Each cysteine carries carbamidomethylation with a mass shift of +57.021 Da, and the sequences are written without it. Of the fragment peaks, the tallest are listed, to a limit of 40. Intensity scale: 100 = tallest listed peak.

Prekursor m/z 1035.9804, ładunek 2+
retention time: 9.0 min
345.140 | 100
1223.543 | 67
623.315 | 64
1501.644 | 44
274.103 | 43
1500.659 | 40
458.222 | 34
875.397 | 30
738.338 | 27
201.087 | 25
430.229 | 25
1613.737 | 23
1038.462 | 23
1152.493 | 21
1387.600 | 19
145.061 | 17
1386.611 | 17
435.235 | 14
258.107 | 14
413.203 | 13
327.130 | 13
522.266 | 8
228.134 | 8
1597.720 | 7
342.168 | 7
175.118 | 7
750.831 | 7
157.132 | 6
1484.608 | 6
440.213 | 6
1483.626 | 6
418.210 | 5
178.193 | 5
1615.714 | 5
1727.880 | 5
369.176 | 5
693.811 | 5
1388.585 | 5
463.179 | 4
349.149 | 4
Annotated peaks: b4 at 345.140, y10 at 1223.543, y5 at 623.315, b3 at 274.103, y12 at 1500.659, b5 at 458.222, y7 at 875.397, y6 at 738.338, int. EA at 201.087, a5 at 430.229, y13 at 1613.737, y8 at 1038.462, y9 at 1152.493, b2 at 145.061, y11 at 1386.611, y3 at 435.235, int. GEA at 258.107, b4-18 at 327.130, y4 at 522.266, int. IN at 228.134, y1 at 175.118, y12^2 at 750.831, b5-18 at 440.213, y12-17 at 1483.626, y3-17 at 418.210, y11^2 at 693.811, int. NYA at 349.149
Sequence: SGEAIINYANYHDTSPYR
Posterior probability: 0.99
Modified residues: none | Calculated mass: 2069.9443 Da | Precursor mass error: +0.9 ppm | Intensity explained: 83% | Cleavages seen: 15 of 17 | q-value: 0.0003 | Observed mass: 2069.946 Da

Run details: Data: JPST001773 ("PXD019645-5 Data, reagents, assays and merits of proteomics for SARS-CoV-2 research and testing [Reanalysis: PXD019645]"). The peptides come from proteins digested with trypsin. Instrument of acquisition: Orbitrap Fusion Lumos.